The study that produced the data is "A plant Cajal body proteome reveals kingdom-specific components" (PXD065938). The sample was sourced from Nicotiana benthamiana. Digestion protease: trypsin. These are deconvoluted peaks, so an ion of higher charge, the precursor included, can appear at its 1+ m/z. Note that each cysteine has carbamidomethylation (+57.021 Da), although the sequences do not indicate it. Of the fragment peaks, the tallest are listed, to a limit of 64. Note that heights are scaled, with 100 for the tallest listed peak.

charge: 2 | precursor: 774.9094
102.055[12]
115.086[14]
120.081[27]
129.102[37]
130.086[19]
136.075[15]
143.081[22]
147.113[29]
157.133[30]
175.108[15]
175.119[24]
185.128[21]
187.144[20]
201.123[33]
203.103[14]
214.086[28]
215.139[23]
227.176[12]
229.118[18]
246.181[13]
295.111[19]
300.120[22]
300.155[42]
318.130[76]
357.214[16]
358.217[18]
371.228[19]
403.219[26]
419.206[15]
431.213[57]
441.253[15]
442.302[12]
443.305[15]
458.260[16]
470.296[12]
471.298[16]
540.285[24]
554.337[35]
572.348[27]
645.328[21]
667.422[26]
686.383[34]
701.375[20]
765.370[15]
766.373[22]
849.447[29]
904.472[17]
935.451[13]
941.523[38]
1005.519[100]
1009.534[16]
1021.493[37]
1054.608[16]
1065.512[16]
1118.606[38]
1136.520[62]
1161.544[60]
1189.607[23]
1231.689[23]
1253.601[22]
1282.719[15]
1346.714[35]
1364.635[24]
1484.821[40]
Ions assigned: 147.113 = y1 +K, 246.181 = y2 +V, 540.285 = y4 +FM(ox), 904.472 = y7 +QHV, 1005.519 = y8 +T, 1118.606 = y9 +I, 1231.689 = y10 +L, 1346.714 = y11 +D, 203.103 = b2 +TT, 318.130 = b3 +D, 431.213 = b4 +L, 1009.534 = b9, 129.102 = y1-H2O, 130.086 = y1-NH3, 941.523 = y8-CH4SO, 1054.608 = y9-CH4SO, 1282.719 = y11-CH4SO, 300.120 = b3-H2O, 175.108 = a2, 403.219 = a4, 120.081 = imm F
Peptide candidates:
* TTDLITQHVFM(ox)VK: 99%
Modifications: oxidation on M11
Theoretical neutral mass: 1547.8018 Da
Precursor error: +1.6 ppm
Matched intensity: 39%
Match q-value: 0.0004
Precursor neutral mass: 1547.804 Da
Residues the ladder does not order: Q7-V9, F10-M11